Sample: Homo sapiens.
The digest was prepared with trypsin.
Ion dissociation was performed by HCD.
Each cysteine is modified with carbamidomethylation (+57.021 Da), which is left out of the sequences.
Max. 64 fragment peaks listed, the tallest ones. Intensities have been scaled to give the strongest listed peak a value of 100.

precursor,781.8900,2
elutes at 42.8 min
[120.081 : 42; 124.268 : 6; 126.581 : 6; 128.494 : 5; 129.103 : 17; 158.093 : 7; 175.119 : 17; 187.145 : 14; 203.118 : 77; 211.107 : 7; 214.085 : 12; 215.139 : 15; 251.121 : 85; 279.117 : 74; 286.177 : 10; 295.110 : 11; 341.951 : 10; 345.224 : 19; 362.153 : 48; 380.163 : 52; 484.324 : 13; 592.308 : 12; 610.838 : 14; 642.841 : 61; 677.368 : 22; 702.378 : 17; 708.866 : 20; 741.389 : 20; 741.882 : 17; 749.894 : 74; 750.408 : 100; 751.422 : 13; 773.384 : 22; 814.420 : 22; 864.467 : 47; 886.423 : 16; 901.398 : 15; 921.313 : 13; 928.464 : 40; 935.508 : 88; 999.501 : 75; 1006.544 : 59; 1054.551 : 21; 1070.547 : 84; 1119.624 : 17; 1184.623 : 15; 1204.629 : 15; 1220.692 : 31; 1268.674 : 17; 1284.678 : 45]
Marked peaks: 175.119 y1 | 677.368 y5 | 814.420 y6 | 928.464 y7 | 999.501 y8 | 1070.547 y9 | 592.308 y10²⁺ | 1284.678 y11 | 642.841 y11²⁺ | 279.117 b2 | 380.163 b3 | 886.423 b8 | 158.093 y1-NH3 | 484.324 y4-CH4SO | 864.467 y7-CH4SO | 935.508 y8-CH4SO | 1006.544 y9-CH4SO | 1119.624 y10-CH4SO | 610.838 y11-CH4SO²⁺ | 362.153 b3-H2O | 251.121 a2 | 749.894 p-CH4SO²⁺ | 773.384 p-NH3²⁺ | 187.145 internal TL-CO | 215.139 internal TL | 286.177 internal TLA | 120.081 imm F
Peptide matches: {"FMTLAANHELM[Oxidation]LR": 0.90}
Modifications: oxidation on M11
Monoisotopic mass: 1561.7745 Da
Bond coverage: 8 of 12